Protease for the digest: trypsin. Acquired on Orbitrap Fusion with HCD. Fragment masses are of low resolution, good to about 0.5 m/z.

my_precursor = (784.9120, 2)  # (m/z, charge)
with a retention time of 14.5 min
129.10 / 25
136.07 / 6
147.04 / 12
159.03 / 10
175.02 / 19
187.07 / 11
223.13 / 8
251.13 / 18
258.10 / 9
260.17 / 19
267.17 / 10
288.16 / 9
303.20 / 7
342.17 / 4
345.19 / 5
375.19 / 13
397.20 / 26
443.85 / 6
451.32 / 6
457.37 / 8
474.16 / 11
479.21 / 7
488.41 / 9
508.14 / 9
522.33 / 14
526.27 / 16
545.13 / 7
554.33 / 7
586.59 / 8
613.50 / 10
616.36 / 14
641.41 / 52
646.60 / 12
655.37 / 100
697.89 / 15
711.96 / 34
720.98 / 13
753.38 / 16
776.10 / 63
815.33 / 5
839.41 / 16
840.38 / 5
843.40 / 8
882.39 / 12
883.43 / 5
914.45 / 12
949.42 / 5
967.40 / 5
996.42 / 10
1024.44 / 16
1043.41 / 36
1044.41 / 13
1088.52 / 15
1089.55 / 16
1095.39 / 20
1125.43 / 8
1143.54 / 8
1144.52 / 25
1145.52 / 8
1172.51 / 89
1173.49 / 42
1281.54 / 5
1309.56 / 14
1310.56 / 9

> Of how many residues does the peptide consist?
14 amino acid residues.

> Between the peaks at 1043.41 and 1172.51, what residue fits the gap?
The gap amounts to 129.10; the matching residue is glutamate (E) at residue mass 129.04.

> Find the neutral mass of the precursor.
Result 1567.809 Da; calc: (m/z − 1.00728) × 2.

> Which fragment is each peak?
m/z 655.37: y5
m/z 1172.51: b11
m/z 776.10: precursor-H2O++
m/z 641.41: b6-NH3
m/z 1173.49: b11 M+1
m/z 1043.41: b10
m/z 711.96: b13++
m/z 397.20: y3
m/z 129.10: y1-H2O
m/z 1144.52: a11
m/z 1095.39: y10
m/z 260.17: y2
m/z 526.27: y4
m/z 1309.56: b12
m/z 522.33: b10++
m/z 1044.41: b10 M+1
m/z 914.45: b9
m/z 147.04: y1
m/z 474.16: b4
m/z 1310.56: b12 M+1
m/z 843.40: b8
m/z 457.37: b4-NH3
m/z 815.33: a8
m/z 1281.54: a12

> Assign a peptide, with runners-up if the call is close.
LGFRSPNAAEEHLK
Estimated confidence: 99%
Next best: n/a

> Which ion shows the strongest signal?
The ion y5 gives the peak at m/z 655.37; it corresponds to the last 5 residues (EEHLK), charge 1+.

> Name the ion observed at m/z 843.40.
Assignment for m/z 843.40: b8, i.e. the first 8 residues (LGFRSPNA), charge 1+.